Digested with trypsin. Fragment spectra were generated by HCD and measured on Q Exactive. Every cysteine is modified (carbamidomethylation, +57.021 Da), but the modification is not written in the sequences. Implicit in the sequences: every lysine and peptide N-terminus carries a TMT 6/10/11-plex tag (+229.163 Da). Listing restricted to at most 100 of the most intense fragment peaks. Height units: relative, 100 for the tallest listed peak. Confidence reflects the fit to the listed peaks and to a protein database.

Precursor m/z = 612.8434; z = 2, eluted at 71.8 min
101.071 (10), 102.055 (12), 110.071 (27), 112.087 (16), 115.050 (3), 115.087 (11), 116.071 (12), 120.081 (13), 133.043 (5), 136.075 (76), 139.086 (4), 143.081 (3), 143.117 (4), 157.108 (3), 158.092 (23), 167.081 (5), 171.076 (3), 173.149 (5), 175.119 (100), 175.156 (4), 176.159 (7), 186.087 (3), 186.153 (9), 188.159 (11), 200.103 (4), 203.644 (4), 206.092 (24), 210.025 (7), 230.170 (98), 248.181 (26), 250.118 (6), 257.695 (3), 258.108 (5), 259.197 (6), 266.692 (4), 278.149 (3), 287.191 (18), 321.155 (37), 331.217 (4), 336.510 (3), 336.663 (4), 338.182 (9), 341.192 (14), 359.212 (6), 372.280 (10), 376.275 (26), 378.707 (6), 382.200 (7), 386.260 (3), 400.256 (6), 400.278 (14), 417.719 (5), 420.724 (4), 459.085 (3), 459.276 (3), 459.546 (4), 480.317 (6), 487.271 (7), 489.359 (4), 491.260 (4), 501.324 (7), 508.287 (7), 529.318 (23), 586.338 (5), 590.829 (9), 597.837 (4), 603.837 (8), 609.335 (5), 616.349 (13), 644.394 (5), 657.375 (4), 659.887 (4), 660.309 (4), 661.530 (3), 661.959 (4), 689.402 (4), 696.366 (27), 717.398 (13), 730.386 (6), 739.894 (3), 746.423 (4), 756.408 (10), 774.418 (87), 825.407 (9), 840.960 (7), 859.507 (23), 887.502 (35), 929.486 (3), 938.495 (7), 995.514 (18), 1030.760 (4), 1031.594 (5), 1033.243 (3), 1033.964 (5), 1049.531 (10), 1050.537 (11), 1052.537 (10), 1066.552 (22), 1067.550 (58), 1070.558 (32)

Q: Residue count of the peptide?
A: A total of 9 residues.

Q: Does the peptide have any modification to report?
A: No.

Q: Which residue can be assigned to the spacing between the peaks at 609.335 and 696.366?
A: The interval measures 87.031 and matches serine (S), residue mass 87.032.

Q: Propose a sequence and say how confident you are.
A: GLESTGIYR
Confidence: confident
Not ruled out: nothing close

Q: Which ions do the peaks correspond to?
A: imm. E = 102.055, imm. R-NH3 = 112.087, imm. Y = 136.075, y1-H2O = 157.108, y1-NH3 = 158.092, y1 = 175.119, tag ion = 230.170, a1 = 259.197, b1 = 287.191, y2-NH3 = 321.155, y2 = 338.182, a2 = 372.280, b2 = 400.278, y4-NH3 = 491.260, a3 = 501.324, y4 = 508.287, b3 = 529.318, precursor-H2O++ = 603.837, y5 = 609.335, b4 = 616.349, a5 = 689.402, y6 = 696.366, b5 = 717.398, a6 = 746.423, b6-H2O = 756.408, b6 = 774.418, y7 = 825.407, a7 = 859.507, b7 = 887.502, y8 = 938.495

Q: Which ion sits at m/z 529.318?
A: m/z 529.318, ion b3, the first 3 residues (GLE), charge 1+.

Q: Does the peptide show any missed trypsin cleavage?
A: No site was missed.

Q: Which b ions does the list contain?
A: b1, b2, b3, b4, b5, b6 and b7.